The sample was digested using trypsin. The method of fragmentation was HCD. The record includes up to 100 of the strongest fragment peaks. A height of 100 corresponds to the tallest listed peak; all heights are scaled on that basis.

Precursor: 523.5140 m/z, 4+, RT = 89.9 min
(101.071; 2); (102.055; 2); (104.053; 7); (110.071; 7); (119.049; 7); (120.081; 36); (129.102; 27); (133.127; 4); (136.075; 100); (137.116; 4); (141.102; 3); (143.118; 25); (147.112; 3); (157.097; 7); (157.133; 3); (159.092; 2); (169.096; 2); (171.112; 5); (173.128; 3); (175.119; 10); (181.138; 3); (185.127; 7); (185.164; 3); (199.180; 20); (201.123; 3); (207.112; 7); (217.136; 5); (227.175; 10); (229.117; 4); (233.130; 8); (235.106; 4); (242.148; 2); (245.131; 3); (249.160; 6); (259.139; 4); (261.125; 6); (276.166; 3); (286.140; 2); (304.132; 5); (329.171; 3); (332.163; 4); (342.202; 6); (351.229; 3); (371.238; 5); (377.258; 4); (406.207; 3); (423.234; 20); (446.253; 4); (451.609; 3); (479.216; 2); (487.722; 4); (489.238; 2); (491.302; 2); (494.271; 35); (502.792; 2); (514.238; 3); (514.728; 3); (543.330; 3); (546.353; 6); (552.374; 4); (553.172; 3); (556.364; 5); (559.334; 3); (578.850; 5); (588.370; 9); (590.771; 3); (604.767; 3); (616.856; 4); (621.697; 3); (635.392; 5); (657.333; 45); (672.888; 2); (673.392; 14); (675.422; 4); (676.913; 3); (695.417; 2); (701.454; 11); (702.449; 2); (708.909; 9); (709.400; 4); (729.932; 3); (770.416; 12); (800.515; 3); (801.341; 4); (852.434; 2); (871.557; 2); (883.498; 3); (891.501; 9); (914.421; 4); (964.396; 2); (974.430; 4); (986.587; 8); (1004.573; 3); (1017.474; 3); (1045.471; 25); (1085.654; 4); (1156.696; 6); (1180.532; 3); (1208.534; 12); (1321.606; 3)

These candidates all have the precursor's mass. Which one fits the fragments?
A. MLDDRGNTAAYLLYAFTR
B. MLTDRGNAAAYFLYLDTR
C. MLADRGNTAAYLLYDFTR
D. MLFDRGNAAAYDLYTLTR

A, sequence MLDDRGNTAAYLLYAFTR.

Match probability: 0.99
Peaks accounted for:
  104.053 M immonium
  120.081 F immonium
  136.075 Y immonium
  175.119 y1
  199.180 internal-LL-CO
  201.123 internal-LD-CO
  207.112 internal-AY-CO
  217.136 a2
  227.175 internal-LL
  229.117 internal-LD
  235.106 internal-AY
  245.131 b2
  259.139 y2-NH3
  276.166 y2
  329.171 y5²⁺
  332.163 a3
  406.207 y3-NH3
  423.234 y3
  487.722 b9²⁺
  494.271 y4
  514.238 b10-H2O²⁺
  514.728 b10-NH3²⁺
  604.767 b11²⁺
  657.333 y5
  770.416 y6
  883.498 y7
  974.430 b9
  1017.474 a10
  1045.471 b10
  1180.532 a11
  1208.534 b11
  1321.606 b12